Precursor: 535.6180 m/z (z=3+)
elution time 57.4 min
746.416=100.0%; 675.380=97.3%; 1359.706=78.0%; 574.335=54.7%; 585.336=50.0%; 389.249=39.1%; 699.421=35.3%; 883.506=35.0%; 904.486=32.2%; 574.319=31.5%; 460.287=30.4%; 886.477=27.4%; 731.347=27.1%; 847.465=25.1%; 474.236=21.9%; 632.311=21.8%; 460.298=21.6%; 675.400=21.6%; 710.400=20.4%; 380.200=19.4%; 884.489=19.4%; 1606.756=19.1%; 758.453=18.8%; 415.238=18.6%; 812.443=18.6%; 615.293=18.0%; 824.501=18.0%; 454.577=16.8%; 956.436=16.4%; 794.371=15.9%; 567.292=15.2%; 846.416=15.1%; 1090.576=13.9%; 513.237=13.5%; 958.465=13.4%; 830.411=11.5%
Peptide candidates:
- LNPATGFGTATNATLR, probability 90%
PTMs: none
Chemical formula: C69H113N21O23
Theoretical neutral mass: 1603.8318 Da
Precursor mass error: +0.2 ppm
Bond coverage: 7 of 15
Measured neutral mass: 1603.832 Da
What each peak is:
389.249 y_3
460.287 y_4
574.335 y_5
675.380 y_6
746.416 y_7
847.465 y_8
904.486 y_9
886.477 y_9-18
1090.576 y_11-18
1359.706 y_14-18
474.236 PATGF internal

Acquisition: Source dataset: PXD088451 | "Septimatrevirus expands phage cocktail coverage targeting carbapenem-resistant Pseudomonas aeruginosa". Protease for the digest: trypsin. Note that the instrument was timsTOF HT.